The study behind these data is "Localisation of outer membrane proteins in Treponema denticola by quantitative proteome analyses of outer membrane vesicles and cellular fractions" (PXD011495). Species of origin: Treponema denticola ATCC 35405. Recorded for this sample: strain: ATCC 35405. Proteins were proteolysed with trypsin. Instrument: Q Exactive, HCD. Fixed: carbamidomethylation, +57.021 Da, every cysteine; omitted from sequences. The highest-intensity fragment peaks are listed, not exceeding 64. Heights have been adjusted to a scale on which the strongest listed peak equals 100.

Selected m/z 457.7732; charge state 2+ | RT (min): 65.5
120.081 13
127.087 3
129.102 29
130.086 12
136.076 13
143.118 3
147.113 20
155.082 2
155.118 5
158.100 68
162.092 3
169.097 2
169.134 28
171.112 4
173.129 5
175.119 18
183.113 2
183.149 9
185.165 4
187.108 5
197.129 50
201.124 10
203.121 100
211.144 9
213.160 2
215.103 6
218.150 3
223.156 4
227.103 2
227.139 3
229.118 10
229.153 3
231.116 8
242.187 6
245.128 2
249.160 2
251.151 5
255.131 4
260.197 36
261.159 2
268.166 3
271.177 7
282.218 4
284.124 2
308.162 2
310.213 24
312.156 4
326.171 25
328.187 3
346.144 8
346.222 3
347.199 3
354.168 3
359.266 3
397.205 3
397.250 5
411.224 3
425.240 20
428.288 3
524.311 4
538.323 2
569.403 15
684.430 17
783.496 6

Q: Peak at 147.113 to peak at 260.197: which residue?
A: That is a gap of 113.084, so it matches leucine or isoleucine (L/I) (residue mass 113.084).

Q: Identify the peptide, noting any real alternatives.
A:
1. MVDLPVIK: 99%

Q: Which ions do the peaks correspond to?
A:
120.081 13 unassigned
127.087 3 unassigned
129.102 29 y1-H2O+
130.086 12 y1-NH3+
136.076 13 unassigned
143.118 3 unassigned
147.113 20 y1+
155.082 2 unassigned
155.118 5 unassigned
158.100 68 unassigned
162.092 3 unassigned
169.097 2 unassigned
169.134 28 unassigned
171.112 4 unassigned
173.129 5 unassigned
175.119 18 unassigned
183.113 2 unassigned
183.149 9 unassigned
185.165 4 unassigned
187.108 5 unassigned
197.129 50 unassigned
201.124 10 unassigned
203.121 100 a2+
211.144 9 unassigned
213.160 2 unassigned
215.103 6 unassigned
218.150 3 unassigned
223.156 4 unassigned
227.103 2 unassigned
227.139 3 unassigned
229.118 10 unassigned
229.153 3 unassigned
231.116 8 b2+
242.187 6 y2-H2O+
245.128 2 unassigned
249.160 2 unassigned
251.151 5 unassigned
255.131 4 unassigned
260.197 36 y2+
261.159 2 unassigned
268.166 3 unassigned
271.177 7 unassigned
282.218 4 unassigned
284.124 2 unassigned
308.162 2 unassigned
310.213 24 internal LPV
312.156 4 unassigned
326.171 25 internal DLP
328.187 3 internal VDL
346.144 8 b3+
346.222 3 unassigned
347.199 3 unassigned
354.168 3 unassigned
359.266 3 y3+
397.205 3 unassigned
397.250 5 unassigned
411.224 3 unassigned
425.240 20 internal VDLP
428.288 3 unassigned
524.311 4 unassigned
538.323 2 unassigned
569.403 15 y5+
684.430 17 y6+
783.496 6 y7+

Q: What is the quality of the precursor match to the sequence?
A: A theoretical m/z of 457.7726 puts the error at +1.3 ppm.

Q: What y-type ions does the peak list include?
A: y1, y2, y3, y5, y6 and y7.

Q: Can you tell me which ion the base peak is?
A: m/z 203.121: a2+, the first 2 residues (MV), charge 1+, minus CO.